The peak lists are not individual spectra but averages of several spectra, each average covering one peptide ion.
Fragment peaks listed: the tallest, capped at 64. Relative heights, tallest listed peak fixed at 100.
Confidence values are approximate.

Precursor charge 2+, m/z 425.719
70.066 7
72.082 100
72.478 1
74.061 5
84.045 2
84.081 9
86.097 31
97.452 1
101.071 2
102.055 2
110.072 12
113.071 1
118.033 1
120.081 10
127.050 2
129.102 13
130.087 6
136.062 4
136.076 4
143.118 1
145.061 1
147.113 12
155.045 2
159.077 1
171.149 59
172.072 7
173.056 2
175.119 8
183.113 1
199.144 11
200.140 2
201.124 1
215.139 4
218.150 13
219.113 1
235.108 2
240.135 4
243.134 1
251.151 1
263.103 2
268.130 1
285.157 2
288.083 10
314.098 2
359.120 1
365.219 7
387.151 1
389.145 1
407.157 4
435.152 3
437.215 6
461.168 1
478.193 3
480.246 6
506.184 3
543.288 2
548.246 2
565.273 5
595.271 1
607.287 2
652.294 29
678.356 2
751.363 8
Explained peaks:
immonium V 72.082
immonium K-NH3 84.081
immonium F 120.081
y1-H2O 129.102
y1-NH3 130.087
GD-CO internal 145.061
y1 147.113
a2 171.149
GD internal 173.056
b2 199.144
y2-H2O 200.140
y2-NH3 201.124
y2 218.150
FA internal 219.113
DF-CO internal 235.108
DF internal 263.103
GDD internal 288.083
y3 365.219
VGDD internal 387.151
GDDF internal 435.152
y4 480.246
y5 595.271
y6 652.294
y7 751.363
Hits:
1) VVGDDFAK (prob. 99%)
PTMs: none; Formula: C38H59N9O13; Calculated monoisotopic mass: 849.4232 Da; Cleavages seen: 7 of 7; Taxon: Escherichia coli

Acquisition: Sample species: Escherichia coli. Fragment ions were generated by HCD.